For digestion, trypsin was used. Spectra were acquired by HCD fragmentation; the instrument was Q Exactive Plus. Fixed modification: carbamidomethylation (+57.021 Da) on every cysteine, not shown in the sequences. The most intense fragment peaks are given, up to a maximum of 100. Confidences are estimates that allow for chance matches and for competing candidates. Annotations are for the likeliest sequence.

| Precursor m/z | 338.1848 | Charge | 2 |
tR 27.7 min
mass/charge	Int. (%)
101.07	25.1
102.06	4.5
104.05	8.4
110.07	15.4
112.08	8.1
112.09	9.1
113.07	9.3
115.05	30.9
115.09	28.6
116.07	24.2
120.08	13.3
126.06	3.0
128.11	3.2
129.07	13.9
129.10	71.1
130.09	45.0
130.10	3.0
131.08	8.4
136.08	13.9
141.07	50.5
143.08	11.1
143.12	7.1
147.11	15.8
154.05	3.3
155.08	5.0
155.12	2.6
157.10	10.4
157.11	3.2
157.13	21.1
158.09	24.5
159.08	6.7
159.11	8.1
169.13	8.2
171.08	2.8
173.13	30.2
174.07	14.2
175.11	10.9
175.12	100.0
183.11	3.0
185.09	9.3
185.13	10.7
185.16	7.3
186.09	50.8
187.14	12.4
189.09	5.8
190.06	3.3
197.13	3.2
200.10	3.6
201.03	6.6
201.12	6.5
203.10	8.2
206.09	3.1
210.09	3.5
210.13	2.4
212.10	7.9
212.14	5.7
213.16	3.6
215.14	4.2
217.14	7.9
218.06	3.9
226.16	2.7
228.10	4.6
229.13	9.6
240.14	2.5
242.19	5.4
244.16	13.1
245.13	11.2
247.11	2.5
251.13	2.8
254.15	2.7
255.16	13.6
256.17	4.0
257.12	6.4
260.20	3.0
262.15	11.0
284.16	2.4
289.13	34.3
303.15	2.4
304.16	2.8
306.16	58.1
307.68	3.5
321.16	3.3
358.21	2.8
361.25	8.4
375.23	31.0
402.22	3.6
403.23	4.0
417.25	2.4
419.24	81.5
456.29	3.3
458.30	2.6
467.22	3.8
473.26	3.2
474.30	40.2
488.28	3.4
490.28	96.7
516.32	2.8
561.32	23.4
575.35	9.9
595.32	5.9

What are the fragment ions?
175.12: y1
306.16: y2
419.24: y3
490.28: y4
561.32: y5
115.05: b2
186.09: b3
257.12: b4
157.11: y1-H2O
289.13: y2-NH3
402.22: y3-NH3
473.26: y4-NH3
158.09: a3
229.13: a4
200.10: int. GAA
256.17: int. AAI
104.05: M immonium
112.09: R-NH3 immonium

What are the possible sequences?
GGAAIMR
Conf.: very strong, 98%

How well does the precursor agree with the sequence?
The computed m/z is 338.1840; the error is therefore +2.5 ppm.

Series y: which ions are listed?
y1, y2, y3, y4 and y5.